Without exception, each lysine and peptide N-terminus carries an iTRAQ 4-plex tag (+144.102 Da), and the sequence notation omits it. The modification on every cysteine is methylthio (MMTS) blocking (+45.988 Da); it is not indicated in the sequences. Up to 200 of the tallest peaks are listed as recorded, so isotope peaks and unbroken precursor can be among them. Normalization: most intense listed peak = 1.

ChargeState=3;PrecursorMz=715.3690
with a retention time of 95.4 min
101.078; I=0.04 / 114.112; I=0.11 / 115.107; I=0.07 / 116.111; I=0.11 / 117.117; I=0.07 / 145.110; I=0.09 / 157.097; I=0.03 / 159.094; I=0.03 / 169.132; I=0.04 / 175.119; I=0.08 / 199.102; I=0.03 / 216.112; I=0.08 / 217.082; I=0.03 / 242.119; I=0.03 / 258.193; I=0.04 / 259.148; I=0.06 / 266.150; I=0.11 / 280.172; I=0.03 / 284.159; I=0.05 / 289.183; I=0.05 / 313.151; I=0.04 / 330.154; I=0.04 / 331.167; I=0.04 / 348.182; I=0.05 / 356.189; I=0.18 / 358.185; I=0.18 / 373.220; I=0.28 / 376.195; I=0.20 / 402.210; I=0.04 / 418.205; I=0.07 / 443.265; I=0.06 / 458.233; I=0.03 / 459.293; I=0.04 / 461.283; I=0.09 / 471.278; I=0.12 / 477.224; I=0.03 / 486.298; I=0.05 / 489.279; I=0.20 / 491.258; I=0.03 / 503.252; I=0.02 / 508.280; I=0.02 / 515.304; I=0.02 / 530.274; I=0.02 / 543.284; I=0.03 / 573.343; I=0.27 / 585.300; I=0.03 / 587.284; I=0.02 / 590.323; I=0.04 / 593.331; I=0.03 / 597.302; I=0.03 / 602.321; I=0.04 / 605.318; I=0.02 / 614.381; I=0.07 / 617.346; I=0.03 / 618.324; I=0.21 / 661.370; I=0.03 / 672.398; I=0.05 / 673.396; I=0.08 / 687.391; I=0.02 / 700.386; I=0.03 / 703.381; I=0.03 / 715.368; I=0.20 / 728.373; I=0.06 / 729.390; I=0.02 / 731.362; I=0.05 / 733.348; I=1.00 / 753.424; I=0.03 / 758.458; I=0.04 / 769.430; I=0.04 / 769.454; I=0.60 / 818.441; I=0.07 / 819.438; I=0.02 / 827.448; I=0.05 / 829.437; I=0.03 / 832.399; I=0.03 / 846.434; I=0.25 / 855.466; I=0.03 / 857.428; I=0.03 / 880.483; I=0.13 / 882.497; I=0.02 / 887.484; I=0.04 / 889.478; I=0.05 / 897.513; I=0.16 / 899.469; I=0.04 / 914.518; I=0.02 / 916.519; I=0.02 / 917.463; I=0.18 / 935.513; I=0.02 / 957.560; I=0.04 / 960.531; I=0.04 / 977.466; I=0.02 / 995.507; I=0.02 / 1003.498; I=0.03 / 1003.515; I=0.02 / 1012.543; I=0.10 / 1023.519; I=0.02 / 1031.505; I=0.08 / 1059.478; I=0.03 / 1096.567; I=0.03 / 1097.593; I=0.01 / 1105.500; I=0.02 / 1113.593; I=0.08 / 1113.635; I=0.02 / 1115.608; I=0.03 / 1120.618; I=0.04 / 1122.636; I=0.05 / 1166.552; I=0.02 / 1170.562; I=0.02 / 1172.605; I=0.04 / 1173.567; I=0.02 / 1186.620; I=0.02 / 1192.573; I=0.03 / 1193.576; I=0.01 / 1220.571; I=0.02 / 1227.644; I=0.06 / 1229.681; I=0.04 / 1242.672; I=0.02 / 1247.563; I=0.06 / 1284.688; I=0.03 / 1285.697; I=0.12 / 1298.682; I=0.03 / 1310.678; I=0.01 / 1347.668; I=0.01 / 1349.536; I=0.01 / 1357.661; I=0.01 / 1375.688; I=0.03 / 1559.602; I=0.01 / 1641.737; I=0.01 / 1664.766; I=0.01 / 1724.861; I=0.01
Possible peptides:
1. SGSIEDLANTDQPVSIPTR (high)
Modifications: only the fixed ones
Source protein: YeaH/YhbH family protein (DN052_10845, A0A2W1K2E6)
Residues: 39-57
Ions assigned: reporter ion (114.112), reporter ion (115.107), reporter ion (116.111), reporter ion (117.117), tag ion (145.110), y1 (175.119), internal-TD (217.082), internal-PVS-H2O (266.150), internal-PVS (284.159), y3-NH3 (356.189), b3-H2O (358.185), y3 (373.220), b3 (376.195), a4 (461.283), y4 (486.298), b4 (489.279), y5 (573.343), a5 (590.323), y11-H2O 2+ (605.318), b5 (618.324), y6 (672.398), precursor 3+ (715.368), b6 (733.348), y7 (769.454), a7 (818.441), a7 isotope (819.438), b7 (846.434), y8-NH3 (880.483), a8 (889.478), y8 (897.513), b8-H2O (899.469), b8 (917.463), y9-NH3 (995.507), a9 (1003.515), y9 (1012.543), b9 (1031.505), y10-NH3 (1096.567), y10 (1113.593), y11 (1227.644), b11 (1247.563), y12 (1298.682), b12-H2O (1357.661)

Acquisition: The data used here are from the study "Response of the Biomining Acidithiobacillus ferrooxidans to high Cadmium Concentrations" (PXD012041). Organism of origin: Acidithiobacillus ferrooxidans ATCC 53993. Conditions of this sample: strain: ATCC 53993; material: cells; itraq mix: control (114), adapted to 100 mM CdSO4 (115), 60 min shock in 75 mM CdSO4 (116). Protease used: trypsin. The experiment used TripleTOF 5600 as its mass spectrometer.